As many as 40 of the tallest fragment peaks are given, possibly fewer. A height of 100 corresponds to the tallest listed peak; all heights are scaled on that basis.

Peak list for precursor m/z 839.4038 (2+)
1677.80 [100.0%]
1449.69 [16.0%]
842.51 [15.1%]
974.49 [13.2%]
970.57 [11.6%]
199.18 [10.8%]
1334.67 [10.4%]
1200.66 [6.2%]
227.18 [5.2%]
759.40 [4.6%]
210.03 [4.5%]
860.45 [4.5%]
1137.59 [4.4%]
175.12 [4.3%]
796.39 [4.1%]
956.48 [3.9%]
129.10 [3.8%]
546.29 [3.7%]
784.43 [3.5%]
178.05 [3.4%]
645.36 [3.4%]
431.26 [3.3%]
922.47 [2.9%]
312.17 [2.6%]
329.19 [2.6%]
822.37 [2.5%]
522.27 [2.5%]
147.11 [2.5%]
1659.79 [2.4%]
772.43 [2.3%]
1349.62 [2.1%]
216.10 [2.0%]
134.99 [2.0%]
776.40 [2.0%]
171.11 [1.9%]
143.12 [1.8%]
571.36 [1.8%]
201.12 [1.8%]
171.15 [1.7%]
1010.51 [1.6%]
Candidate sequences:
1. IDDC[+57.0215]FSRPTTGVPGR (90%)
Mass error: -0.6 ppm
Explained intensity: 51%
Taxon: Saccharomyces cerevisiae
Interpreted peaks:
* 175.12 = y1 +R
* 329.19 = y3 +PG
* 784.43 = y8
* 1334.67 = y12
* 1449.69 = y13 +D
* 1349.62 = b12
* 312.17 = y3-17
* 201.12 = a2
* 1677.80 = parent

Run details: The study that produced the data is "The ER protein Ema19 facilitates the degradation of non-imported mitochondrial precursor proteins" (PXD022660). Species in the dataset: Chlamydomonas reinhardtii and Saccharomyces cerevisiae. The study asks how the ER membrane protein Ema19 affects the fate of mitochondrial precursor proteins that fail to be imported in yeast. Conditions of this sample: material: cell lysate; medium: full medium with 2% glucose; extract: GFP-Trap co-immunoprecipitation, on-bead tryptic digest. The digesting enzyme was trypsin. MS/MS acquired on Q Exactive HF. Fragment m/z values are singly charged equivalents where a charge could be assigned, and as recorded otherwise.